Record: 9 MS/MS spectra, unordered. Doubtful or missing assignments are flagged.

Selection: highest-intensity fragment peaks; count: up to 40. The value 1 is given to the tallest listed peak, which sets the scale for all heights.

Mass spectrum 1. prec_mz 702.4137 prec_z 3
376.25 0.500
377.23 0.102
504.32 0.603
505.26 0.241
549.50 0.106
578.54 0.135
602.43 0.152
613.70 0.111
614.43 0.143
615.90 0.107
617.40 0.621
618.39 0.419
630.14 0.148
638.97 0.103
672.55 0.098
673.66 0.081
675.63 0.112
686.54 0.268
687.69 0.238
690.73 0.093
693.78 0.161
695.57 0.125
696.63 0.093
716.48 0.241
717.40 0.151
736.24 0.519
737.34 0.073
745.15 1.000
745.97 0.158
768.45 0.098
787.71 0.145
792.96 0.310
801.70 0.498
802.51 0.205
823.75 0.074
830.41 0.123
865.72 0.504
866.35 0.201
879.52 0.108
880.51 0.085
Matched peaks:
376.25,y1 +K[+229.1629]
504.32,y2 +Q
617.40,y3 +I
716.48,y4 +V
879.52,y5 +Y
830.41,b5
578.54,b8 2+ +PVE
695.57,b10 2+ +AY
745.15,b11 2+ +V
801.70,b12 2+ +I
865.72,b13 2+ +Q
686.54,b10-H2O 2+
377.23,y1 isotope
505.26,y2 isotope
First choice: LK[+229.1629]ETEPVEAYVIQK[+229.1629]
Assignment confidence: 99%
Other contenders: none found
Precursor error: +0.3 ppm
Source protein: Microtubule-associated protein 1B (MAP1B, P46821)
Species: Homo sapiens

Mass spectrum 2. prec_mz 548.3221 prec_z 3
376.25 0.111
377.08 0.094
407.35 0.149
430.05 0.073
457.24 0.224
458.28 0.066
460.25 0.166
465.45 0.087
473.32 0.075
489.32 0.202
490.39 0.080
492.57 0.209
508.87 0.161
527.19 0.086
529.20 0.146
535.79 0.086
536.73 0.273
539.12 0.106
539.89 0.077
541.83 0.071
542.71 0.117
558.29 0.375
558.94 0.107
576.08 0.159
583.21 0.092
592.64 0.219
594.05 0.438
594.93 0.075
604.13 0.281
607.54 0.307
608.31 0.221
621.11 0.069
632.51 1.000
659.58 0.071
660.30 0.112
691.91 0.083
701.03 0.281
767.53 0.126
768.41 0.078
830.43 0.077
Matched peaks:
460.25,y4
660.30,y6 +SI
830.43,y8 +GL
465.45,y9 2+ +V
594.05,y11 2+ +PC[+57.0215]
457.24,b2 +K[+229.1629]V
492.57,b7 2+
535.79,b8 2+ +S
592.64,b9 2+ +I
621.11,b10 2+ +G
407.35,b5 2+ or y8-NH3 2+
458.28,b2 isotope
First choice: K[+229.1629]VPC[+57.0215]VGLSIGVER
Assignment confidence: 75%
Other contenders: something unlisted (prob. 25%)

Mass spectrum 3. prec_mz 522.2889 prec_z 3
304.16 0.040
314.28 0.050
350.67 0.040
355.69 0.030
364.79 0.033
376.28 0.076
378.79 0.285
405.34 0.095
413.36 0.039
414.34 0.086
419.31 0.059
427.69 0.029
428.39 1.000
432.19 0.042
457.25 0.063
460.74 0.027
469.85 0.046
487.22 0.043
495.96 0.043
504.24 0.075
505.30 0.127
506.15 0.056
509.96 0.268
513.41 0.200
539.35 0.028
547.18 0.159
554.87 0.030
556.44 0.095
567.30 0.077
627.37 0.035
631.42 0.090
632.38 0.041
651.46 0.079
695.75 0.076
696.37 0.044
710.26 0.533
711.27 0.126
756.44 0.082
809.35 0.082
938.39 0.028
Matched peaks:
304.16,y2 +ER
432.19,y3 +Q
547.18,y4 +D
710.26,y5 +Y
355.69,y5 2+
809.35,y6 +V
405.34,y6 2+
938.39,y7 +E
469.85,y7 2+
505.30,y8 2+ +A
554.87,y9 2+ +V
457.25,b2 +K[+229.1629]V
556.44,b3 +V
627.37,b4 +A
314.28,b4 2+
756.44,b5 +E
378.79,b5 2+
428.39,b6 2+ +V
509.96,b7 2+ +Y
567.30,b8 2+ +D
631.42,b9 2+ +Q
695.75,b10 2+ +E
539.35,b3-NH3
711.27,y5 isotope
First choice: K[+229.1629]VVAEVYDQER
Assignment confidence: 85%
Other contenders: [+229.1629]-KVVAEVYDQER (prob. 10%)
The fragments leave the site open.
Precursor error: -0.7 ppm
Source protein: Poly(U)-binding-splicing factor PUF60 (PUF60, Q9UHX1)
Species: Homo sapiens

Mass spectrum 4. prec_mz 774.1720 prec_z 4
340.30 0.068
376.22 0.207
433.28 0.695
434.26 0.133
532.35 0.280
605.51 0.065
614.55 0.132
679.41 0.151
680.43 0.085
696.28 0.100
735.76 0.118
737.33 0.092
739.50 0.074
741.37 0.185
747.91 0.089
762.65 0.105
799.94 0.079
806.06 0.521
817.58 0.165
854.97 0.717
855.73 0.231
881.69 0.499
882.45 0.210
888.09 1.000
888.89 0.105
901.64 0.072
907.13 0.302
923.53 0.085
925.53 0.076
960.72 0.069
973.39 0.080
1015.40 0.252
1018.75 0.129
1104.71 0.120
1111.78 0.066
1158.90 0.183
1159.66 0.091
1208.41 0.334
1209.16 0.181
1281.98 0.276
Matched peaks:
376.22,y1 +K[+229.1629]
433.28,y2 +G
532.35,y3 +V
679.41,y4 +F
340.30,y4 2+
614.55,b10 2+
739.50,b12 2+ +YS
817.58,b14 2+ +GV
881.69,b15 2+ +Q
1015.40,b18 2+ +PGI
1158.90,b21 2+ +GTE
1208.41,b22 2+ +V
1281.98,b23 2+ +F
799.94,y14-H2O 2+
434.26,y2 isotope
680.43,y4 isotope
First choice: K[+229.1629]YGGPPPDSVYSGVQPGIGTEVFVGK[+229.1629]
Assignment confidence: 50%
Other contenders: [+229.1629]-KYGGPPPDSVYSGVQPGIGTEVFVGK[+229.1629] (prob. 40%)
The fragments leave the site open.
Source protein: Heterogeneous nuclear ribonucleoprotein R (HNRNPR, O43390)
Species: Homo sapiens

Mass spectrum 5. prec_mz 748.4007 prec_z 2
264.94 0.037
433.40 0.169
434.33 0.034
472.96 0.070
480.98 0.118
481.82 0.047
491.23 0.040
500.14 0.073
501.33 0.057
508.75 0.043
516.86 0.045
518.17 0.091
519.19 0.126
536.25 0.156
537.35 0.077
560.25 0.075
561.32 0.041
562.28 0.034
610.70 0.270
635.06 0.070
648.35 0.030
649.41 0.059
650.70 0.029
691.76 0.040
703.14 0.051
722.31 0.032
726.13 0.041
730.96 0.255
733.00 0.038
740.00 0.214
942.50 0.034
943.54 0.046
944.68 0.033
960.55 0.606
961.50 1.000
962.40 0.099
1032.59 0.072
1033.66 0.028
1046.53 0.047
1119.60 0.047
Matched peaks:
433.40,y2 +GK[+229.1629]
648.35,y4 +SQ
960.55,y7 +PNT
480.98,y7 2+
610.70,y10 2+ +TSA
536.25,b5
942.50,y7-H2O
943.54,y7-NH3
518.17,b5-H2O
519.19,b5-NH3
1046.53,b10-NH3
434.33,y2 isotope
944.68,y7-NH3 isotope
First choice: LYTSAPNTSQGK[+229.1629]
Assignment confidence: 99%
Other contenders: none found
Precursor error: -0.8 ppm
Source protein: Deoxynucleotidyltransferase terminal-interacting protein 2 (DNTTIP2, Q5QJE6)
Species: Homo sapiens

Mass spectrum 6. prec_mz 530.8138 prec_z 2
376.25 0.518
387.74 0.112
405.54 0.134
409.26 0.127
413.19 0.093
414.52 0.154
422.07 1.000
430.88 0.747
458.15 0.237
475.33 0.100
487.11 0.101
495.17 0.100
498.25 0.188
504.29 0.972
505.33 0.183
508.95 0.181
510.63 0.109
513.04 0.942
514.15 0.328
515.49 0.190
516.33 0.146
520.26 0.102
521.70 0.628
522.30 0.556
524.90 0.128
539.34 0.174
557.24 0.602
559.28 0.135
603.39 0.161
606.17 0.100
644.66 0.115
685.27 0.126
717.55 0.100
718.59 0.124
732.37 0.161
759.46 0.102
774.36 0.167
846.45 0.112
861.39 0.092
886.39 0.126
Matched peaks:
376.25,y1 +K[+229.1629]
504.29,y2 +Q
603.39,y3 +V
732.37,y4 +E
430.88,y5 2+ +Q
458.15,b4
557.24,b5 +V
685.27,b6 +Q
521.70,parent-H2O 2+
505.33,y2 isotope
First choice: SIQEVQK[+229.1629]
Assignment confidence: 99%
Other contenders: none found
Precursor error: +0.3 ppm
Source protein: Exosome RNA helicase MTR4 (MTREX, P42285)
Species: Homo sapiens

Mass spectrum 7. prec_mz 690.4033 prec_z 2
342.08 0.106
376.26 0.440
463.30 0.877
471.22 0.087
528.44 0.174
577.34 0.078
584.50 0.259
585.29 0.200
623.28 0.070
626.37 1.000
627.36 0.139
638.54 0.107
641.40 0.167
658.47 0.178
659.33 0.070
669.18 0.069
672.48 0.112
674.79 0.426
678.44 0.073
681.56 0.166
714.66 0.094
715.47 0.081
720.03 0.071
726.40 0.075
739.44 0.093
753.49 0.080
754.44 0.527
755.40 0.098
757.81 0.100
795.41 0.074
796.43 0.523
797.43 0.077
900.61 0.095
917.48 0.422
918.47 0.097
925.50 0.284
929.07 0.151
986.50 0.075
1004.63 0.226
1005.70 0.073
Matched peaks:
376.26,y1 +K[+229.1629]
463.30,y2 +S
626.37,y3 +Y
739.44,y4 +L
796.43,y5 +G
925.50,y6 +E
577.34,y8 2+ +DI
342.08,b3 +LLD
641.40,b6 +IEG
754.44,b7 +L
917.48,b8 +Y
1004.63,b9 +S
623.28,b6-H2O
986.50,b9-H2O
726.40,a7
681.56,parent-H2O 2+
627.36,y3 isotope
755.40,b7 isotope
797.43,y5 isotope
918.47,b8 isotope
1005.70,b9 isotope
First choice: LLDIEGLYSK[+229.1629]
Assignment confidence: 99%
Other contenders: none found
Precursor error: +0.7 ppm
Source protein: Nuclear pore complex protein Nup205 (NUP205, Q92621)
Species: Homo sapiens

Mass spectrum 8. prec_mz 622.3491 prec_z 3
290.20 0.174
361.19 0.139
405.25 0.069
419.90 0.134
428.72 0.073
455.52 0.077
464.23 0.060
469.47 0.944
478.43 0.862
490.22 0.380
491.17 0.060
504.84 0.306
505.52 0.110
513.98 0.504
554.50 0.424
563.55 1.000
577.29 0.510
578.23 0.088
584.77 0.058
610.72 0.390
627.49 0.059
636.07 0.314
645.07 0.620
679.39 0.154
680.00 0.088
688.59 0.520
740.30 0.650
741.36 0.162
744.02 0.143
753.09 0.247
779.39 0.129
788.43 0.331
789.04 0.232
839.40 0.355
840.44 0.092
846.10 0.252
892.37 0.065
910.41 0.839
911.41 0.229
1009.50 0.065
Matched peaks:
290.20,y2 +DR
361.19,y3 +A
490.22,y4 +E
577.29,y5 +S
740.30,y6 +Y
839.40,y7 +V
910.41,y8 +A
1009.50,y9 +V
627.49,b4
428.72,b6 2+ +QT
478.43,b7 2+ +V
513.98,b8 2+ +A
563.55,b9 2+ +V
645.07,b10 2+ +Y
688.59,b11 2+ +S
753.09,b12 2+ +E
788.43,b13 2+ +A
846.10,b14 2+ +D
892.37,y8-H2O
469.47,b7-H2O 2+
554.50,b9-H2O 2+
636.07,b10-H2O 2+
679.39,b11-H2O 2+
744.02,b12-H2O 2+
779.39,b13-H2O 2+
419.90,b6-H2O 2+ or y7 2+
505.52,y9 2+ or b8-NH3 2+
491.17,y4 isotope
578.23,y5 isotope
741.36,y6 isotope
840.44,y7 isotope
911.41,y8 isotope
First choice: K[+229.1629]LGVQTVAVYSEADR
Assignment confidence: 75%
Other contenders: [+229.1629]-KLGVQTVAVYSEADR (prob. 20%)
The fragments leave the site open.
Source protein: Methylcrotonoyl-CoA carboxylase subunit alpha, mitochondrial (MCCC1, Q96RQ3)
Species: Homo sapiens

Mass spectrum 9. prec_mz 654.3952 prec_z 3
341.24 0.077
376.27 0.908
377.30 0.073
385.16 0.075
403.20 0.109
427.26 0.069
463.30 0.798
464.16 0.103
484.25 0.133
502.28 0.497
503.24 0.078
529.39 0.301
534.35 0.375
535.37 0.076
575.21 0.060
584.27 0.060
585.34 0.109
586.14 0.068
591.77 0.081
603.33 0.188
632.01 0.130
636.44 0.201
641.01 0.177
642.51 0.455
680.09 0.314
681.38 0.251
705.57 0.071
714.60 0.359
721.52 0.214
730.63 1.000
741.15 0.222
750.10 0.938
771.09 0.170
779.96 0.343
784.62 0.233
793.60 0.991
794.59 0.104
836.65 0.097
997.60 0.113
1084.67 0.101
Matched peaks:
376.27,y1 +K[+229.1629]
463.30,y2 +S
534.35,y3 +A
681.38,y4 +F
341.24,y4 2+
680.09,y10 2+
730.63,y11 2+ +T
779.96,y12 2+ +V
836.65,y13 2+ +L
403.20,b4
502.28,b5 +V
603.33,b6 +T
584.27,b11 2+
641.01,b12 2+ +L
714.60,b13 2+ +F
750.10,b14 2+ +A
793.60,b15 2+ +S
721.52,y11-H2O 2+
771.09,y12-H2O 2+
385.16,b4-H2O
484.25,b5-H2O
585.34,b6-H2O
705.57,b13-H2O 2+
741.15,b14-H2O 2+
784.62,b15-H2O 2+
377.30,y1 isotope
464.16,y2 isotope
503.24,b5 isotope
535.37,y3 isotope
First choice: GMTLVTPLQLLLFASK[+229.1629]
Assignment confidence: 99%
Other contenders: none found
Precursor error: +0.2 ppm
Source protein: ATP-dependent RNA helicase A (DHX9, Q08211)
Species: Homo sapiens

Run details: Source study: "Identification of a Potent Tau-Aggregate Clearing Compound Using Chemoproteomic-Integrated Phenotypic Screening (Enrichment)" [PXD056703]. Organism: Homo sapiens. Chemoproteomic target identification for a tau-aggregate clearing compound: SH-SY5Y cells were treated with photoaffinity/alkyne probe compounds with or without excess competitor compound, and probe-labelled proteins were enriched and quantified by TMT multiplexing. The study aims to find the protein targets (e.g. ER thioredoxin-domain proteins) that mediate tau aggregate clearance. Sample details: strain: SH-SY5Y; material: cell lysate; extract: streptavidin enrichment of probe-labelled proteins. Proteolytic enzyme: trypsin. Instrument = Orbitrap Fusion Lumos; fragmentation = CID. Fragments were measured at unit resolution, so match them within 0.5 m/z.